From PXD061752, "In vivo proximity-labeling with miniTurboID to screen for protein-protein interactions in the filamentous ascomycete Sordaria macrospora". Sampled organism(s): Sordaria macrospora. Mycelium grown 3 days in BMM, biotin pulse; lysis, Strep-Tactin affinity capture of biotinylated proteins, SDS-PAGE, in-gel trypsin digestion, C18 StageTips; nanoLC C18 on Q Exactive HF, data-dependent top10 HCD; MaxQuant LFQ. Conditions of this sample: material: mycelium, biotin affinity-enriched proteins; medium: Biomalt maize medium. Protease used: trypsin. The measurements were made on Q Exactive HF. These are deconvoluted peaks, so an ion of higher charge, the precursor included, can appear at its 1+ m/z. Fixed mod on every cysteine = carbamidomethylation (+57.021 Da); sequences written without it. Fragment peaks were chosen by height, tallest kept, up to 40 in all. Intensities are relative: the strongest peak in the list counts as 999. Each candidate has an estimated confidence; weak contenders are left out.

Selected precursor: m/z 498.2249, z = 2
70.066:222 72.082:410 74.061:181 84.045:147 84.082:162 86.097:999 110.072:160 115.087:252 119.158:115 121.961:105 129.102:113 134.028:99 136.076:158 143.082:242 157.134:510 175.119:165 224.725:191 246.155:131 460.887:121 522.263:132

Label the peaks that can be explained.
175.119	y1 +R
246.155	y2 +A
522.263	y4 +FE
143.082	b2 +AA
115.087	a2
74.061	imm. T
84.045	imm. E-H2O

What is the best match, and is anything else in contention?
  AATDDFEAR (very strong, 99%)

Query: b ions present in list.
b2.